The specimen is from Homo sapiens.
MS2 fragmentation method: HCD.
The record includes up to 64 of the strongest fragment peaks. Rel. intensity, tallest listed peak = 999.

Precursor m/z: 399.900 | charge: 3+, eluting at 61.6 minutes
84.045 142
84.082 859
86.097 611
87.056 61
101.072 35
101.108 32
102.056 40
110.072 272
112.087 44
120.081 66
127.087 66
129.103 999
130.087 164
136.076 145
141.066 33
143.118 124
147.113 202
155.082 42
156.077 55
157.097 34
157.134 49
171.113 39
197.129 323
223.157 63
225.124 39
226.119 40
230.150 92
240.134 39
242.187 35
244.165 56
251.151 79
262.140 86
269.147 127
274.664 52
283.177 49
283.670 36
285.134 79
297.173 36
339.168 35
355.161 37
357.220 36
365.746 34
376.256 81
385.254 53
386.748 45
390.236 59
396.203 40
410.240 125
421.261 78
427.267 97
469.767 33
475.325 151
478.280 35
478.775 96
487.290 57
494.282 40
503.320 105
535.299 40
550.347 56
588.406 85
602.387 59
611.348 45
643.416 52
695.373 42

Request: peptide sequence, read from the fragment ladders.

Precursor m/z 399.900 at 3+ works out to 1196.678 Da neutral mass.

y series (read from the C-terminus; start 19.018, water plus a proton):
y1 147.113: +128.095 = K
y2 262.140: +115.027 = D
y3 390.236: +128.096 = K
y4 503.320: +113.084 = L/I
y5 602.387: +99.067 = V
Subtracting the last y ion from MH+: 595.30 = unidentified residues

The b ladder begins at 1.007 (a proton) and is read from the N-terminus:
b? 225.124: +224.117 = unidentified residues
b? 339.168: +114.044 = N
b? 695.373: +356.205 = unidentified residues

Given the precursor mass, the b ion at 339.168 and the y ion at 602.387 break bonds that are 257.14 apart: possibly E + K, or R + T

That gives [224.117]N[257.14]VLKDK; these steps do not settle the rest. L stands for leucine or isoleucine, which have the same mass.

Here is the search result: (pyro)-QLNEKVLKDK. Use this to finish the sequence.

224.117: (pyro)-QL, 224.116 by calculation
257.14: EK, 257.138 by calculation
Calculated mass 1196.676 Da; observed 1196.678 Da.

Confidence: 99%
Fragment assignments: 129.103 y1-H2O | 84.082 imm K-NH3 | 86.097 imm L/I | 197.129 a2 | 147.113 y1 | 130.087 y1-NH3 | 84.045 a1 | 503.320 y4 | 478.775 y8-NH3++ | 262.140 y2 | 421.261 y7-H2O++ | 87.056 imm N | 390.236 y3 | 602.387 y5 | 487.290 y8++ | 695.373 b6 | 102.056 imm E | 225.124 b2 | 478.280 y8-H2O++ | 339.168 b3 | 101.072 imm Q | 365.746 y6++ | 101.108 imm K